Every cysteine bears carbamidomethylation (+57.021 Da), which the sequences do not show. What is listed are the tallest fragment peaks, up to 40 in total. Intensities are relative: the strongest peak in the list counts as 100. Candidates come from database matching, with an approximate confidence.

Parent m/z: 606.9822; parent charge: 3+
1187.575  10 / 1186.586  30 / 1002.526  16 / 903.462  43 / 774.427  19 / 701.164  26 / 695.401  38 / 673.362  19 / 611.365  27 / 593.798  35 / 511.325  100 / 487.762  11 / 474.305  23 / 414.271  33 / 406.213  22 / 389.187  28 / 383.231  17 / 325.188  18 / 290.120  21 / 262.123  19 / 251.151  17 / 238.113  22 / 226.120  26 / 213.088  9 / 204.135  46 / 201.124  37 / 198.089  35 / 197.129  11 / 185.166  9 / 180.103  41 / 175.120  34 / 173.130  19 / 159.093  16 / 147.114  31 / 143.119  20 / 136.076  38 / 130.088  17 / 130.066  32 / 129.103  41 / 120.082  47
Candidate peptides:
- LSIYDPQVTEEQIQR | 45%
- ISIYDPQVTEEQIQR | 45%
Mass alone cannot separate the I and L versions.
Measured neutral mass: 1817.925 Da
What each peak is, taking the likeliest candidate:
mz,ion
175.12,y1
673.36,y5
903.46,y7
1002.53,y8
201.12,b2
173.13,a2
136.08,imm(Y)

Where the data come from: The material is from Arabidopsis thaliana. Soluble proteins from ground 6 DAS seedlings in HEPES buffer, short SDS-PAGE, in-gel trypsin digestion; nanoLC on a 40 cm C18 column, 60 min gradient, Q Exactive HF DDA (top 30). Sample details: strain: Col-0; genotype: wild type; material: seedlings (cotyledons); treatment: none (no lincomycin); time: 6 days after sowing; extract: soluble protein fraction. The digest was prepared with trypsin.